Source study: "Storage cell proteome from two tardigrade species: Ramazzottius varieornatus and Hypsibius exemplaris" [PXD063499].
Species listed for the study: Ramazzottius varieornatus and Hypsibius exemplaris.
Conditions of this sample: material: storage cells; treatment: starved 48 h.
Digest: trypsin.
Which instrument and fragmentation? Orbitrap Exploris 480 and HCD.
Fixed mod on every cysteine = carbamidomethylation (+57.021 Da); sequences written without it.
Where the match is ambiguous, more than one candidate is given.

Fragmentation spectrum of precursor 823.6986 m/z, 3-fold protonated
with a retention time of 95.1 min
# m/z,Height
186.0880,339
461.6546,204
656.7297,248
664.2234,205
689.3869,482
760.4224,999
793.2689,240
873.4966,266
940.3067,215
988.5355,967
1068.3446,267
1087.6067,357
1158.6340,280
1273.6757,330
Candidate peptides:
  NADM(+15.99)SEEM(+15.99)QQDAVDIATQALEK [0.99]
Formula: C98H161N27O43S2
Calculated mass: 2468.0683 Da
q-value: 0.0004
Order taken from the database: N1-A2, D3-E6, T17-K22
Peaks accounted for: b2 186.0880, b6 664.2234, y6 689.3869, y7 760.4224, b7 793.2689, y8 873.4966, b8 940.3067, y9 988.5355, b9 1068.3446, y10 1087.6067, y11 1158.6340, y12 1273.6757